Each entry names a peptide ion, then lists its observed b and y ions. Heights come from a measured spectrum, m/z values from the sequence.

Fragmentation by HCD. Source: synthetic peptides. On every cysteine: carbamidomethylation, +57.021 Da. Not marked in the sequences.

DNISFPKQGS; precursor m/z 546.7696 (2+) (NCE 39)
BEGIN PEAKS
[106.05, 7] [y1]
[163.07, 2] [y2]
[230.08, 100] [b2]
[258.64, 1] [y5^2]
[291.13, 16] [y3]
[343.16, 6] [b3]
[419.22, 14] [y4]
[430.19, 3] [b4]
[516.28, 63] [y5]
[663.35, 10] [y6]
[750.38, 6] [y7]
[802.41, 1] [b7]
[863.46, 1] [y8]
END PEAKS

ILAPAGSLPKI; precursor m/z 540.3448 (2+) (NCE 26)
BEGIN PEAKS
[132.10, 100] [y1]
[227.18, 45] [b2]
[298.21, 24] [b3]
[391.74, 42] [y8^2]
[427.26, 36] [y9^2]
[470.33, 65] [y4]
[483.80, 54] [y10^2]
[782.48, 64] [y8]
[853.51, 61] [y9]
END PEAKS

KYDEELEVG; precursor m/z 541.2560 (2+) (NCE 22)
BEGIN PEAKS
[175.11, 25] [y2]
[292.17, 1] [b2]
[304.15, 2] [y3]
[333.14, 1] [b5^2]
[389.68, 3] [b6^2]
[407.19, 1] [b3]
[417.23, 1] [y4]
[454.21, 13] [b7^2]
[503.74, 4] [b8^2]
[536.24, 1] [b4]
[546.28, 1] [y5]
[665.28, 7] [b5]
[675.32, 1] [y6]
[778.36, 14] [b6]
[907.40, 100] [b7]
[1006.47, 1] [b8]
END PEAKS

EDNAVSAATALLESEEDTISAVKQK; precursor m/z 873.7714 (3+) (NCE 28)
BEGIN PEAKS
[147.11, 4] [y1]
[245.08, 10] [b2]
[275.17, 8] [y2]
[359.12, 30] [b3]
[403.27, 20] [y3]
[430.16, 38] [b4]
[502.33, 7] [y4]
[529.23, 11] [b5]
[573.37, 5] [y5]
[616.26, 2] [b6]
[660.40, 20] [y6]
[667.84, 4] [y12^2]
[732.36, 3] [y13^2]
[773.49, 3] [y7]
[788.91, 9] [y14^2]
[845.45, 12] [y15^2]
[880.97, 9] [y16^2]
[931.49, 20] [y17^2]
[967.01, 26] [y18^2]
[989.56, 6] [y9]
[1002.53, 19] [y19^2]
[1046.04, 100] [y20^2]
[1095.58, 33] [y21^2]
[1118.61, 10] [y10]
[1131.10, 5] [y22^2]
[1188.12, 4] [y23^2]
[1245.63, 2] [y24^2]
[1247.65, 10] [y11]
[1334.68, 24] [y12]
[1463.72, 25] [y13]
[1576.81, 18] [y14]
[1689.89, 6] [y15]
[1760.93, 4] [y16]
[1861.98, 2] [y17]
END PEAKS

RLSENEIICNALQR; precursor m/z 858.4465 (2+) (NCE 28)
BEGIN PEAKS
[175.12, 100] [y1]
[486.27, 34] [b4]
[650.82, 38] [b11^2]
[729.35, 51] [b6]
[761.37, 18] [y6]
[842.44, 33] [b7]
[874.46, 37] [y7]
[955.52, 51] [b8]
[987.54, 38] [y8]
[1230.63, 45] [y10]
[1300.63, 47] [b11]
[1413.72, 34] [b12]
[1446.70, 30] [y12]
[1541.77, 50] [b13]
[1559.78, 33] [y13]
END PEAKS

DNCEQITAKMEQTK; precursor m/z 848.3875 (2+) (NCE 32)
BEGIN PEAKS
[147.11, 12] [y1]
[230.08, 20] [b2]
[248.16, 24] [y2]
[376.22, 12] [y3]
[390.11, 33] [b3]
[505.26, 13] [y4]
[519.15, 26] [b4]
[589.32, 4] [y10^2]
[636.30, 38] [y5]
[647.21, 18] [b5]
[733.85, 24] [y12^2]
[760.29, 11] [b6]
[764.40, 33] [y6]
[790.87, 13] [y13^2]
[835.43, 34] [y7]
[861.34, 4] [b7]
[936.48, 100] [y8]
[1049.57, 47] [y9]
[1177.62, 28] [y10]
[1191.51, 3] [b10]
[1306.67, 11] [y11]
END PEAKS

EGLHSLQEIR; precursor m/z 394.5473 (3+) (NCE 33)
BEGIN PEAKS
[175.12, 100] [y1]
[187.07, 2] [b2]
[288.20, 87] [y2]
[417.25, 89] [y3]
[437.21, 3] [b4]
[441.74, 7] [y7^2]
[524.25, 3] [b5]
[526.80, 3] [y9^2]
[545.30, 36] [y4]
[658.39, 5] [y5]
[745.42, 11] [y6]
END PEAKS

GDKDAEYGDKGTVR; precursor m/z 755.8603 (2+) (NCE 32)
BEGIN PEAKS
[175.12, 24] [y1]
[416.18, 44] [b4]
[432.26, 22] [y4]
[487.21, 25] [b5]
[560.35, 69] [y5]
[605.79, 10] [y11^2]
[616.26, 28] [b6]
[669.84, 82] [y12^2]
[727.35, 12] [y13^2]
[732.40, 60] [y7]
[779.32, 20] [b7]
[895.46, 100] [y8]
[951.37, 15] [b9]
[1024.51, 57] [y9]
[1095.54, 53] [y10]
[1210.57, 58] [y11]
[1336.60, 10] [b13]
END PEAKS

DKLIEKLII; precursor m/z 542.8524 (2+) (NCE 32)
BEGIN PEAKS
[132.10, 43] [y1]
[244.13, 100] [b2]
[245.19, 75] [y2]
[357.21, 81] [b3]
[358.27, 5] [y3]
[420.76, 30] [b7^2]
[470.30, 35] [b4]
[477.31, 42] [b8^2]
[485.34, 44] [y8^2]
[486.36, 27] [y4]
[599.34, 18] [b5]
[615.41, 48] [y5]
[727.43, 23] [b6]
[728.49, 69] [y6]
[840.52, 72] [b7]
[841.58, 70] [y7]
[953.60, 17] [b8]
END PEAKS